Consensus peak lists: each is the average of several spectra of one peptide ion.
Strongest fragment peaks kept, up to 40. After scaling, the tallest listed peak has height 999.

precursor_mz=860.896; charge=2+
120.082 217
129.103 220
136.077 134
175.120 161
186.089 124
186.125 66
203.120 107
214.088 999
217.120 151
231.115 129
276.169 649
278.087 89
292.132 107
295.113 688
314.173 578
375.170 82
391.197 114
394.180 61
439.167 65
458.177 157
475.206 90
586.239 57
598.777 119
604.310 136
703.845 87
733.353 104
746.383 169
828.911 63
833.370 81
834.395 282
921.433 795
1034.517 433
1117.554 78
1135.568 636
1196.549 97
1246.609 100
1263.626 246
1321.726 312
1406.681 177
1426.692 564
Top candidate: FM(+15.99)YQTLSTENVDTR
Posterior probability: 99%
Also possible: none in contention
Share of listed intensity explained: 63%; Backbone bonds with an ion: 11 of 13; Order not fixed by the main ion series: F1-M2, N10-V11
Peak annotations:
120.082 217 imm. F
129.103 220 unknown
136.077 134 imm. Y
175.120 161 y1
186.089 124 unknown
186.125 66 unknown
203.120 107 unknown
214.088 999 unknown
217.120 151 unknown
231.115 129 b2-CH4SO
276.169 649 y2
278.087 89 unknown
292.132 107 internal YQ
295.113 688 b2
314.173 578 unknown
375.170 82 unknown
391.197 114 y3
394.180 61 b3-CH4SO
439.167 65 internal M(+15.99)YQ
458.177 157 b3
475.206 90 unknown
586.239 57 b4
598.777 119 unknown
604.310 136 y5
703.845 87 unknown
733.353 104 y6
746.383 169 unknown
828.911 63 prec-CH4SO(2+)
833.370 81 unknown
834.395 282 y7
921.433 795 y8
1034.517 433 y9
1117.554 78 y10-H2O
1135.568 636 y10
1196.549 97 unknown
1246.609 100 y11-NH3
1263.626 246 y11
1321.726 312 unknown
1406.681 177 unknown
1426.692 564 y12

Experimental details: Species sampled: Escherichia coli. For these spectra the fragmentation method was HCD.